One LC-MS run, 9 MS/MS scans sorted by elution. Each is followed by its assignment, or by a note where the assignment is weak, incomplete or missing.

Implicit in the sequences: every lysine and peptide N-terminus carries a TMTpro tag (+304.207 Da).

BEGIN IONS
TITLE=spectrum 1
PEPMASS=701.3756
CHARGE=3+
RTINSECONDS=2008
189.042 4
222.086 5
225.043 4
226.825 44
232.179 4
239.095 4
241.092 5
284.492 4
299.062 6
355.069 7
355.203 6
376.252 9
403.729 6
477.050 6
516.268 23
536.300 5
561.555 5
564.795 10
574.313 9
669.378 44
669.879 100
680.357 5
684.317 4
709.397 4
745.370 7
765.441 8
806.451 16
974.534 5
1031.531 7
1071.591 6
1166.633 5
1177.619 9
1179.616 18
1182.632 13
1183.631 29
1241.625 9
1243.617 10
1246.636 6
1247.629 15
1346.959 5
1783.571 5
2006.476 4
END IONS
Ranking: {"RGNGNNNPPAPPPPGSVR": "toss-up"}
Fragment annotation:
m/z 709.40: y7
m/z 355.20: y7^2
m/z 806.45: y8
m/z 403.73: y8^2
m/z 974.53: y10
m/z 1071.59: y11
m/z 536.30: y11^2
m/z 1031.53: b7
m/z 516.27: b7^2
m/z 564.80: b8^2

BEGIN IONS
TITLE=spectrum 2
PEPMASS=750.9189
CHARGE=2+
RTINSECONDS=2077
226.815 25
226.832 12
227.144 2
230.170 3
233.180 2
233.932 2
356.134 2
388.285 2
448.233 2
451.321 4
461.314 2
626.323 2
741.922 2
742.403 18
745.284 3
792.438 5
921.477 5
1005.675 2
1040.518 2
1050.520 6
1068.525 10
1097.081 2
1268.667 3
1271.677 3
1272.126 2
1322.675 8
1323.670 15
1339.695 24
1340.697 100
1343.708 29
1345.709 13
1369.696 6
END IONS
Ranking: {"RMAEEEK": "very likely"}
Formula: C51[13C]14H111N13[15N]4O20S
Precursor mass error: -2.0 ppm
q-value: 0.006
Order not fixed by the main ion series: M2-E4
Fragment annotation:
m/z 451.32: y1
m/z 1040.52: y6
m/z 461.31: b1
m/z 792.44: b4
m/z 921.48: b5
m/z 1050.52: b6
m/z 741.92: p-18^2
m/z 742.40: p-17^2

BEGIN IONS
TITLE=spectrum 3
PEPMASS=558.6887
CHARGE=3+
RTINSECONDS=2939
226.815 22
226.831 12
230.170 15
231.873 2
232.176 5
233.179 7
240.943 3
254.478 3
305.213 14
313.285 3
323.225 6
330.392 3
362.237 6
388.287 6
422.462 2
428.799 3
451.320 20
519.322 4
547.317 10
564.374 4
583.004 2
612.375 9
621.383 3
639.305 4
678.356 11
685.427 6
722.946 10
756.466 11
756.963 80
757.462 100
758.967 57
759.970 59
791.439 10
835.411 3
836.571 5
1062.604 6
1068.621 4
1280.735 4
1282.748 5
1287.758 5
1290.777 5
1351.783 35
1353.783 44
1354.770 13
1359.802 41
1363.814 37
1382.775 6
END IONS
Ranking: {"GGQMLKK": "very likely"}
Formula: C56[13C]21H135N13[15N]6O18S
Precursor mass error: -2.2 ppm
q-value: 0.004
Order not fixed by the main ion series: G2-Q3
Fragment annotation:
m/z 451.32: y1
m/z 564.37: y4^2
m/z 362.24: b1
m/z 547.32: b3
m/z 678.36: b4
m/z 791.44: b5
m/z 612.38: b6^2
m/z 519.32: a3
m/z 305.21: intact tag

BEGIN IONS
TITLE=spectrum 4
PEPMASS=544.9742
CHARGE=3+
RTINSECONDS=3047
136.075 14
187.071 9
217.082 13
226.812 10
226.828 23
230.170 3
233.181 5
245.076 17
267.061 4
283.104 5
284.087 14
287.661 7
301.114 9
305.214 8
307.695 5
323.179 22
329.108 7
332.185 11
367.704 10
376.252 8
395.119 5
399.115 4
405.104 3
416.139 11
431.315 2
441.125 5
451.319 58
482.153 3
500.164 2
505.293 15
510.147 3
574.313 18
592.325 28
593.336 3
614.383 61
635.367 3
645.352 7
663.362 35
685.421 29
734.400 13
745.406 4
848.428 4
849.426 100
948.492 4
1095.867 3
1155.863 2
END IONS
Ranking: {"AESAADVAYK": "near certain"}
Formula: C60[13C]14H119N13[15N]4O23
Precursor mass error: -0.5 ppm
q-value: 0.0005
Order not fixed by the main ion series: none
Fragment annotation:
m/z 451.32: y1
m/z 614.38: y2
m/z 307.70: y2^2
m/z 685.42: y3
m/z 376.25: b1
m/z 505.29: b2
m/z 592.33: b3
m/z 663.36: b4
m/z 734.40: b5
m/z 849.43: b6
m/z 948.49: b7
m/z 574.31: b3-18
m/z 645.35: b4-18
m/z 635.37: a4
m/z 187.07: internal AD
m/z 217.08: internal ES
m/z 136.08: imm Y
m/z 305.21: intact tag

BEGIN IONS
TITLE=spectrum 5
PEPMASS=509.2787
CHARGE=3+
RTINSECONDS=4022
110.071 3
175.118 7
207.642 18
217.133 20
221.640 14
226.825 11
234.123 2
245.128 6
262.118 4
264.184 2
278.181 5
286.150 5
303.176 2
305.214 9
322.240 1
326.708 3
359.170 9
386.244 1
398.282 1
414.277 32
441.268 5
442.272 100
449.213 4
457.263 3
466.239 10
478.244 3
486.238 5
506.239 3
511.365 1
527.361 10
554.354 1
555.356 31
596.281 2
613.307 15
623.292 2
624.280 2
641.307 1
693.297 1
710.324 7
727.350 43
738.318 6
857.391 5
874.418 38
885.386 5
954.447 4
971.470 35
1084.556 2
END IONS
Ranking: {"HLPFNFYQR": "near certain"}
Formula: C67[13C]7H105N17[15N]2O16
Precursor mass error: -1.3 ppm
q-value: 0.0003
Order not fixed by the main ion series: none
Fragment annotation:
m/z 175.12: y1
m/z 303.18: y2
m/z 466.24: y3
m/z 613.31: y4
m/z 727.35: y5
m/z 874.42: y6
m/z 971.47: y7
m/z 486.24: y7^2
m/z 1084.56: y8
m/z 442.27: b1
m/z 221.64: b1^2
m/z 555.36: b2
m/z 278.18: b2^2
m/z 326.71: b3^2
m/z 457.26: b5^2
m/z 286.15: y2-17
m/z 449.21: y3-17
m/z 596.28: y4-17
m/z 710.32: y5-17
m/z 857.39: y6-17
m/z 954.45: y7-17
m/z 414.28: a1
m/z 527.36: a2
m/z 217.13: internal PF-28
m/z 234.12: internal FN-28
m/z 245.13: internal PF
m/z 262.12: internal FN
m/z 359.17: internal PFN
m/z 506.24: internal PFNF
m/z 110.07: imm H
m/z 305.21: intact tag

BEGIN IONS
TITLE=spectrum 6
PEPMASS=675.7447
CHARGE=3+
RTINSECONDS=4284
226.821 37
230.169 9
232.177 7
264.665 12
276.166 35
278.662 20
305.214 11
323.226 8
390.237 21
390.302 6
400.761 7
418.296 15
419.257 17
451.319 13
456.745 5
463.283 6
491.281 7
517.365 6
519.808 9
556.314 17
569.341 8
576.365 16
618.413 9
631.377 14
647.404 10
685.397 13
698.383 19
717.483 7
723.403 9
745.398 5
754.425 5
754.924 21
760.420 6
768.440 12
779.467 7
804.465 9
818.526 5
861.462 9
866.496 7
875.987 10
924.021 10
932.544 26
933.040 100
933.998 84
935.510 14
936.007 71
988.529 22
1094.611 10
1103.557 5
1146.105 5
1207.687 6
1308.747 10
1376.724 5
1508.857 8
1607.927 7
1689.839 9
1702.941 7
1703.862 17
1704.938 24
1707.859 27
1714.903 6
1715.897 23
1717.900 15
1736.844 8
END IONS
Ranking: {"IVTVTLVTDKGDR": "very likely"}
Formula: C77[13C]14H159N19[15N]4O27
Precursor mass error: -0.2 ppm
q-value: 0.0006
Order not fixed by the main ion series: V7-D9, K10-R13
Fragment annotation:
m/z 779.47: y4
m/z 390.24: y4^2
m/z 1094.61: y7
m/z 1207.69: y8
m/z 1308.75: y9
m/z 1508.86: y11
m/z 754.92: y11^2
m/z 1607.93: y12
m/z 804.47: y12^2
m/z 418.30: b1
m/z 517.37: b2
m/z 618.41: b3
m/z 717.48: b4
m/z 818.53: b5
m/z 390.30: a1
m/z 305.21: intact tag

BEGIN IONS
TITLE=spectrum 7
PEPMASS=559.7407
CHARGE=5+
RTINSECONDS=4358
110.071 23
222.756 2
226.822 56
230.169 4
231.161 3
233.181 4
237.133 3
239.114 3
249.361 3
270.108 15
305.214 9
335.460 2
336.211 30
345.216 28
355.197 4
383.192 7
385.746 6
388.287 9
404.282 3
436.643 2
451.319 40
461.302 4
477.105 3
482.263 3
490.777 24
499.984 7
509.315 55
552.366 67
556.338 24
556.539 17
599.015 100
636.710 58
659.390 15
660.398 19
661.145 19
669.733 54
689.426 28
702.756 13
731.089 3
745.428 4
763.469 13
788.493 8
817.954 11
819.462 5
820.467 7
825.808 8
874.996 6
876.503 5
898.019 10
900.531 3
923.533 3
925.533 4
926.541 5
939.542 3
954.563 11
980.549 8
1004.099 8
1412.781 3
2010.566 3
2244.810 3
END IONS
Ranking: {"RLSFGDLKPGDLVVHTK": "near certain"}
Formula: C109[13C]21H215N27[15N]6O33
Precursor mass error: -0.6 ppm
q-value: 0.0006
Order not fixed by the main ion series: L2-D6, L7-K8, P9-D11
Fragment annotation:
m/z 451.32: y1
m/z 552.37: y2
m/z 689.43: y3
m/z 345.22: y3^2
m/z 788.49: y4
m/z 231.16: b1^2
m/z 980.55: b6
m/z 490.78: b6^2
m/z 763.47: b8^2
m/z 509.32: b8^3
m/z 898.02: b11^2
m/z 599.02: b11^3
m/z 954.56: b12^2
m/z 636.71: b12^3
m/z 1004.10: b13^2
m/z 669.73: b13^3
m/z 702.76: b14^3
m/z 336.21: y3-18^2
m/z 385.75: y4-18^2
m/z 482.26: b6-17^2
m/z 556.34: p-17^5
m/z 237.13: internal VH
m/z 239.11: internal HT
m/z 270.11: internal PGD
m/z 383.19: internal PGDL
m/z 110.07: imm H
m/z 305.21: intact tag
m/z 556.54: p-17^5 isotope

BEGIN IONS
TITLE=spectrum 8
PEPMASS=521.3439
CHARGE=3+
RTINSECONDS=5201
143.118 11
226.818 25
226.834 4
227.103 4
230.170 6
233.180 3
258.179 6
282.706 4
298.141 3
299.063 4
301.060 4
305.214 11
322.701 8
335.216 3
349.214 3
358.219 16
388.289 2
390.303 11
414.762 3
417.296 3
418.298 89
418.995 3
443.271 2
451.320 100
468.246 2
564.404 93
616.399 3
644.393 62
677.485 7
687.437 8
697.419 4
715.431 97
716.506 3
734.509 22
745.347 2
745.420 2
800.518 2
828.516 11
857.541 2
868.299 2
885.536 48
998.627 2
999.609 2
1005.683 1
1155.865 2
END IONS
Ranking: {"LPEALGILK": "near certain"}
Formula: C61[13C]14H130N12[15N]4O18
Precursor mass error: -0.1 ppm
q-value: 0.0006
Order not fixed by the main ion series: P2-E3
Fragment annotation:
m/z 451.32: y1
m/z 564.40: y2
m/z 282.71: y2^2
m/z 677.49: y3
m/z 734.51: y4
m/z 418.30: b1
m/z 644.39: b3
m/z 715.43: b4
m/z 828.52: b5
m/z 885.54: b6
m/z 998.63: b7
m/z 697.42: b4-18
m/z 390.30: a1
m/z 616.40: a3
m/z 687.44: a4
m/z 800.52: a5
m/z 857.54: a6
m/z 227.10: internal PE
m/z 298.14: internal PEA
m/z 468.25: internal PEALG
m/z 305.21: intact tag

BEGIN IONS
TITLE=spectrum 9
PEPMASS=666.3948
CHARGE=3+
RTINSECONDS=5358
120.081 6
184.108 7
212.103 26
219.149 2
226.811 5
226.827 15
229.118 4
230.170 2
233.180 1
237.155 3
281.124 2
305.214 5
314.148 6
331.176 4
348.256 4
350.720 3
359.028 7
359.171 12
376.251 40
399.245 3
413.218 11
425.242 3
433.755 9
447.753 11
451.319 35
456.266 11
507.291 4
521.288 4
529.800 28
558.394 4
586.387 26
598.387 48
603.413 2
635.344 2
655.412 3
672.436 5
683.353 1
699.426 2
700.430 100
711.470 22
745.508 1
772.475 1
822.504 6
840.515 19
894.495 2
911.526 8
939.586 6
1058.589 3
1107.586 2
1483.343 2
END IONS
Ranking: {"APLNPNFVELFK": "near certain"}
Formula: C83[13C]14H151N17[15N]4O23
Precursor mass error: -0.9 ppm
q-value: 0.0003
Order not fixed by the main ion series: P2-L3, P5-N6
Fragment annotation:
m/z 451.32: y1
m/z 598.39: y2
m/z 711.47: y3
m/z 840.52: y4
m/z 939.59: y5
m/z 376.25: b1
m/z 586.39: b3
m/z 700.43: b4
m/z 911.53: b6
m/z 1058.59: b7
m/z 822.50: y4-18
m/z 894.50: b6-17
m/z 348.26: a1
m/z 558.39: a3
m/z 672.44: a4
m/z 184.11: internal NP-28
m/z 212.10: internal NP
m/z 229.12: internal VE
m/z 359.17: internal PNF
m/z 683.35: internal PLNPNF
m/z 120.08: imm F
m/z 305.21: intact tag

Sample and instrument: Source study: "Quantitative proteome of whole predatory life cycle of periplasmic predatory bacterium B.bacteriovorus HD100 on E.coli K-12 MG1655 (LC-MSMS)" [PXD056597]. This sample is of Bdellovibrio bacteriovorus HD100 origin. Conditions of this sample: strain: HD100 and K-12 MG1655; material: cell pellet; genotype: wild type; medium: Ca/HEPES buffer. The protease here was trypsin. Instrument of acquisition: Orbitrap Fusion Lumos.